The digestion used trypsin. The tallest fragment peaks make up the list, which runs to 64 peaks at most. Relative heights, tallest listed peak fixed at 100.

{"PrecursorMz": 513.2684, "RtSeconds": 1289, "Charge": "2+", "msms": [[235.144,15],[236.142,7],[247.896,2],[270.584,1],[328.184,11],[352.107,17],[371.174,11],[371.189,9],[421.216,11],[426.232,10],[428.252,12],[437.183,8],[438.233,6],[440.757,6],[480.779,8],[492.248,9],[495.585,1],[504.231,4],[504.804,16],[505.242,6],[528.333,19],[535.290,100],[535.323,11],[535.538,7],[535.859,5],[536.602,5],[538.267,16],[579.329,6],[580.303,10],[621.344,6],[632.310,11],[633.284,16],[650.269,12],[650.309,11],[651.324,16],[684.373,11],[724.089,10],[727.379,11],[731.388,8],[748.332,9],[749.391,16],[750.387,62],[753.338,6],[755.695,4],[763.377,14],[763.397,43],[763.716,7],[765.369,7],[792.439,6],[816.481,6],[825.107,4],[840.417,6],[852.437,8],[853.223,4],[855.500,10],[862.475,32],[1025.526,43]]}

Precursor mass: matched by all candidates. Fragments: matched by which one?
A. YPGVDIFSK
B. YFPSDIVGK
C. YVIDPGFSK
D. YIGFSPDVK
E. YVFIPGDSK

Pick C, YVIDPGFSK. Tally of matched b and y ions: 1 for A, 1 for B, 5 for C, 2 for D and 2 for E.

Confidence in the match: firm, 99%
Fragment ions:
ion	m/z
y4	438.233
y5	535.290
y6	650.309
y7	763.397
y8	862.475
y4-NH3	421.216
y6-H2O	632.310
y6-NH3	633.284
a2	235.144
precursor	1025.526
int(VID)	328.184